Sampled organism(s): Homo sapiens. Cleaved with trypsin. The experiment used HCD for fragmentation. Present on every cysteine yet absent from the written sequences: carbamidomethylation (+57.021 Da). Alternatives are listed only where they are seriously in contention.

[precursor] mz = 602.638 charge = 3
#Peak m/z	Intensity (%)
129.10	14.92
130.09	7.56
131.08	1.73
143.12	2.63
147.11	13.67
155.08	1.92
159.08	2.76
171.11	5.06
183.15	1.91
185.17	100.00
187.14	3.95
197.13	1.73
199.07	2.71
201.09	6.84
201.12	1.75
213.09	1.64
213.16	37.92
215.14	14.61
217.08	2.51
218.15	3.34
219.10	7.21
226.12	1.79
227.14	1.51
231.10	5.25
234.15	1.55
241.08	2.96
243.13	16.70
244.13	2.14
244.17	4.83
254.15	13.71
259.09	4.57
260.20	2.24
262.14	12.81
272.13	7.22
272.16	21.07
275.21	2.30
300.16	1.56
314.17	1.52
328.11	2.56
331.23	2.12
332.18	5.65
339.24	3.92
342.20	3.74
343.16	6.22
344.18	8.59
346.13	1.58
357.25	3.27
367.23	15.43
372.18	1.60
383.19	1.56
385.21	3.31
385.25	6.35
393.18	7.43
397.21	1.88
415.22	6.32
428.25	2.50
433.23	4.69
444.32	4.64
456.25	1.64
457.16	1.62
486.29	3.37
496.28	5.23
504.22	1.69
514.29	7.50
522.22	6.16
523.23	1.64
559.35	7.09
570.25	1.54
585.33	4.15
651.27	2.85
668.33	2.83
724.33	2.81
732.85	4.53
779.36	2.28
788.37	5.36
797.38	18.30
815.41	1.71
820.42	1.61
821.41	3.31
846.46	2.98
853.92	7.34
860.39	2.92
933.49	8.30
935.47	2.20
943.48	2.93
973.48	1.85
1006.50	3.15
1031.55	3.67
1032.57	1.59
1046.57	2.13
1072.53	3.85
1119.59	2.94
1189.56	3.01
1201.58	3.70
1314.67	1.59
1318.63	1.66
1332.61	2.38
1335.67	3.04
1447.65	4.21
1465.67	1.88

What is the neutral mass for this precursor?
In daltons, 1804.892, from (m/z − 1.00728) × 3.

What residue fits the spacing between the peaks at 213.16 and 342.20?
Spacing 129.04 -> glutamate (E), residue mass 129.04.

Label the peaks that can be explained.
129.10 [y1-H2O] | 130.09 [y1-NH3] | 147.11 [y1] | 185.17 [a2] | 199.07 [internal ES-H2O] | 213.16 [b2] | 215.14 [internal LE-CO] | 217.08 [internal ES] | 231.10 [internal EE-CO] | 241.08 [internal EE-H2O] | 243.13 [internal LE] | 244.13 [y2-H2O] | 259.09 [internal EE] | 262.14 [y2] | 314.17 [internal ELA] | 328.11 [internal EES-H2O] | 342.20 [b3] | 346.13 [internal EES] | 372.18 [internal LEE] | 393.18 [y3] | 504.22 [y4-H2O] | 522.22 [y4] | 651.27 [y5] | 668.33 [y11^2] | 732.85 [y12^2] | 779.36 [y6] | 788.37 [y13-H2O^2] | 797.38 [y13^2] | 853.92 [y14^2] | 935.47 [y7] | 1006.50 [y8] | 1119.59 [y9] | 1318.63 [y11-NH3] | 1335.67 [y11]

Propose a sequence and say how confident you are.
VLEESELARKEEMDK
Probability correct: 99%

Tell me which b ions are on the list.
b2 and b3.

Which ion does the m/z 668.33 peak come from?
The identity of the m/z 668.33 peak is y11^2: the last 11 residues (SELARKEEMDK), charge 2+.

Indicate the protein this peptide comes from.
Neurabin-2 (PPP1R9B, Q96SB3), residues 782 to 796.

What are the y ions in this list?
y1, y2, y3, y4, y5, y6, y7, y8, y9, y11, y12, y13 and y14.